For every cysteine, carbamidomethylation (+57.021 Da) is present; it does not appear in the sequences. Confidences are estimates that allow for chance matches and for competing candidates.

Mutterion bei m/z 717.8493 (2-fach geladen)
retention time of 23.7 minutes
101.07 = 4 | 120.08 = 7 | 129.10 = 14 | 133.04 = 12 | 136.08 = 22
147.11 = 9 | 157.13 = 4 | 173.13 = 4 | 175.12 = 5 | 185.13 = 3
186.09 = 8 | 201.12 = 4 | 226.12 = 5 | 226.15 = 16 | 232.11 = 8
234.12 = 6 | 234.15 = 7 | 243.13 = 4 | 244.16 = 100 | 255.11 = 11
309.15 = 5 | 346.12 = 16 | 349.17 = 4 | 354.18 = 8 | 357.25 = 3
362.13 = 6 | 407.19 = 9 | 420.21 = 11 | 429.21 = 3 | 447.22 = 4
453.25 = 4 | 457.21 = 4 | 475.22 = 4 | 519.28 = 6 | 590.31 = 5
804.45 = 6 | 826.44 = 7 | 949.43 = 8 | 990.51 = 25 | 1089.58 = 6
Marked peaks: 147.11 (y1 +K); 234.15 (y2 +S); 349.17 (y3 +D); 420.21 (y4 +A); 519.28 (y5 +V); 590.31 (y6 +A); 804.45 (y8 +TL); 990.51 (y10 +GE); 1089.58 (y11 +V); 186.09 (b2 +AN); 346.12 (b3 +C); 129.10 (y1-H2O); 133.04 (immonium C(cam))
Proposed sequence: ANCVGETLAVADSK
Certainty: high
Formula: C58H99N17O23S | Monoisotopic mass: 1433.6820 Da | Order not shown by the fragments: A1-N2, G5-E6, T7-L8

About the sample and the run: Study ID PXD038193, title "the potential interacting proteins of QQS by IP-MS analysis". The sample material stems from Arabidopsis thaliana. Conditions of this sample: material: anthers; time: flower stage 12-15; genotype: QQS overexpression (35S:QQS-GFP); extract: anti-GFP immunoprecipitation. Peptides were generated by digestion with trypsin. Instrument: LTQ, HCD.